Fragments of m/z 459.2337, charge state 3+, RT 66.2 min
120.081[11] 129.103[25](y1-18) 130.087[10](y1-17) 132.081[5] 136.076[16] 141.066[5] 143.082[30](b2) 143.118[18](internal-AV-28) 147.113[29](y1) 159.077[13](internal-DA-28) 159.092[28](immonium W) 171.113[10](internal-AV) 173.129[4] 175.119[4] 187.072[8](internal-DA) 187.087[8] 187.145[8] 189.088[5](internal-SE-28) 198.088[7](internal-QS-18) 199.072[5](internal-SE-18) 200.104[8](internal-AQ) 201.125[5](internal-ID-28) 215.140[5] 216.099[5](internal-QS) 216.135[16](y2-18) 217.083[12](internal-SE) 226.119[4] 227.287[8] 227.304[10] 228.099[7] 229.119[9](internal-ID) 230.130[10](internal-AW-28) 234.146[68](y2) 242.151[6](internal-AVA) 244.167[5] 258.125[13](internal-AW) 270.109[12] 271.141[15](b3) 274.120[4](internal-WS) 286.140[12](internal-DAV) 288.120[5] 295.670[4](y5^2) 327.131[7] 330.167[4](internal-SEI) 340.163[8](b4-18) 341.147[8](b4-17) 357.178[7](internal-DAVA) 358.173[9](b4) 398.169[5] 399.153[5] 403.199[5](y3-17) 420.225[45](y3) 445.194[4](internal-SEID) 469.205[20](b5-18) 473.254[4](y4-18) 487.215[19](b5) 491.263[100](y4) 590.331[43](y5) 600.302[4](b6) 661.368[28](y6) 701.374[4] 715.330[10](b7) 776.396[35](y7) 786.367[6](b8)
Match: AAQSEIDAVAWSK - very high, 99%
Monoisotopic mass: 1374.6779 Da
Matched intensity: 84%
Bonds covered: 11 of 12
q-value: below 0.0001

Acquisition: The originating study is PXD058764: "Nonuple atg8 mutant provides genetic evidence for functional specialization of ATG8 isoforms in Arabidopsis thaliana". The biological source of the sample is Arabidopsis thaliana. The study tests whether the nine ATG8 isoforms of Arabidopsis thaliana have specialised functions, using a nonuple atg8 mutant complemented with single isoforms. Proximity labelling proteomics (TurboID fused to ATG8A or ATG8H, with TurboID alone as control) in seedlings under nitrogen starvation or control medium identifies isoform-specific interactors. Proteins were subjected to digestion with trypsin. Run on Orbitrap Exploris 480, fragmented with HCD.